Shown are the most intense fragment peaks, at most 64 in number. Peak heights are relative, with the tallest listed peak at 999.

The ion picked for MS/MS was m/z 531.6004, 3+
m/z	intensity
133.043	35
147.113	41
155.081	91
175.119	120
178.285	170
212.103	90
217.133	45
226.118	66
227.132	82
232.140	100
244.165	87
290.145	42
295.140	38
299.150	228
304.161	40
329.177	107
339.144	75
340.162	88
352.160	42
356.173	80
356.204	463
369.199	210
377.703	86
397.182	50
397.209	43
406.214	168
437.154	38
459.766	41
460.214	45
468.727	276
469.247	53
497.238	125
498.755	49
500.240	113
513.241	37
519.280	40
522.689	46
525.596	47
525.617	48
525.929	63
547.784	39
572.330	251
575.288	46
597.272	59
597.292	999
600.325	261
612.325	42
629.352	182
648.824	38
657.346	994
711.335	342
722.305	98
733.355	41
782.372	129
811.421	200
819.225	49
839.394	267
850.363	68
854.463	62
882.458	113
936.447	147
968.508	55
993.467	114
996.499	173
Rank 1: RAGAPFGPGANPMHGR
Probability correct: 99%
Mods: none | Formula: C68H105N25O18S | Share of listed intensity explained: 83% | Cleavages seen: 12 of 15 | From protein: Formate acetyltransferase 1 (pflB, P09373) | Organism: Escherichia coli | Observed mass: 1591.779 Da | Order taken from the database: R1-A4
Ion assignments:
internal GP	155.08
y1	175.12
internal NP	212.10
internal GAP	226.12
b5^2	227.13
y2	232.14
y5^2	299.15
b7^2	329.18
internal PGAN	340.16
y6^2	356.17
b4	356.20
y3	369.20
b8^2	377.70
b9-H2O^2	397.21
b9^2	406.21
y9-NH3^2	460.21
y9^2	468.73
y10^2	497.24
b11^2	498.76
y4	500.24
precursor-H2O^3	525.60
precursor-NH3^3	525.93
a6	572.33
y5	597.29
b6	600.33
a7	629.35
b7	657.35
y6	711.34
y7	782.37
b9	811.42
y8	839.39
a10	854.46
b10	882.46
y9	936.45
a11	968.51
y10	993.47
b11	996.50

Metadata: The sample originates from Escherichia coli. Sample conditions: run type: fraction series; strain: K12; material: affinity pull-down eluate from cell lysate; genotype: SPA-tagged nusG; treatment: anti-FLAG pull-down, bait NusG; extract: sulfo-SDA crosslinked tryptic peptides, peptide size exclusion fraction; fraction: SEC fraction 10. The sample was digested using trypsin. The instrument in this experiment was Orbitrap Fusion Lumos.